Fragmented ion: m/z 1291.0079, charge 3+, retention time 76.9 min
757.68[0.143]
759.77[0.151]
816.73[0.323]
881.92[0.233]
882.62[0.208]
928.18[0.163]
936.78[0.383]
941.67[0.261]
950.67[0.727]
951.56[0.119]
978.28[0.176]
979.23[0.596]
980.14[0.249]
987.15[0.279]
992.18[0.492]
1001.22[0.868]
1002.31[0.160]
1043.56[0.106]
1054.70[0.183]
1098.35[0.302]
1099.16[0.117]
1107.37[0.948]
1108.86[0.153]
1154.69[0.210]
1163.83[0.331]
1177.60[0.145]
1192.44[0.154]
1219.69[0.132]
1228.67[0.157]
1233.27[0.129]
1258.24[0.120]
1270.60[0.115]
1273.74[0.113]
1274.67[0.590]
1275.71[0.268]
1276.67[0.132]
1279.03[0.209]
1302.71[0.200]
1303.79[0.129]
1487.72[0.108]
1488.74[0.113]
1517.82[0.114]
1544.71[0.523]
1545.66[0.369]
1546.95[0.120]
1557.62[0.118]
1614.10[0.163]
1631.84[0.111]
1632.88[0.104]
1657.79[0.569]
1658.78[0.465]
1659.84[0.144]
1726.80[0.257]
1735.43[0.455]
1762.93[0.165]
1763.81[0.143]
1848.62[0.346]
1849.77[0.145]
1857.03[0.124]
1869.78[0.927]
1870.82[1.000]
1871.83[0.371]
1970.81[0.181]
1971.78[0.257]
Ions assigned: 1043.56: y(9), 1302.71: y(12), 1487.72: y(14), 1544.71: y(15), 1657.79: y(16), 1869.78: y(18), 1970.81: y(19), 1054.70: y(20) 2+, 941.67: b(5), 1274.67: b(8), 1517.82: b(10), 1631.84: b(11), 816.73: b(11) 2+, 1762.93: b(12), 881.92: b(12) 2+, 950.67: b(13) 2+, 1107.37: b(16) 2+, 1163.83: b(17) 2+, 1192.44: b(18) 2+, 1614.10: b(27) 2+, 1735.43: b(29) 2+, 1848.62: b(31) 2+, 1228.67: y(11)-NH3, 1154.69: b(17)-H2O 2+, 1001.22: b(14) 2+ or y(28) 3+, 1557.62: y(29) 2+ or b(26) 2+, 1726.80: b(29)-NH3 2+ or b(29)-H2O 2+, 1275.71: b(8) iso1, 1303.79: y(12) iso1, 1488.74: y(14) iso1, 1545.66: y(15) iso1, 1632.88: b(11) iso1, 1658.78: y(16) iso1, 1763.81: b(12) iso1, 1870.82: y(18) iso1, 1971.78: y(19) iso1
First choice: [TMT6plex]-K[TMT6plex]AVLASMDNENMHTPDIGGQGTTSQAIQDIIR isolated at M+1
Confidence in the match: very strong
Intensity explained: 68%
Bond coverage: 15 of 31
Protein match: Isocitrate dehydrogenase [NAD] subunit gamma 1, mitochondrial (Idh3g, P70404)
Location: 350-381
Species: Mus musculus
Precursor neutral mass: 3870.002 Da (M+1 peak)
Residues the ladder does not order: K1-A5, S6-D8, N9-E10, P15-D16, G19-Q20, G21-T23, S24-I27, Q28-D29

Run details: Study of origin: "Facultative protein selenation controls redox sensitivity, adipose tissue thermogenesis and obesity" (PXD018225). Species sampled: Mus musculus. Proteins were digested with trypsin. Fragmentation by CID; spectra measured on LTQ Orbitrap Velos. Low-resolution MS/MS; allow 0.5 m/z on fragment masses.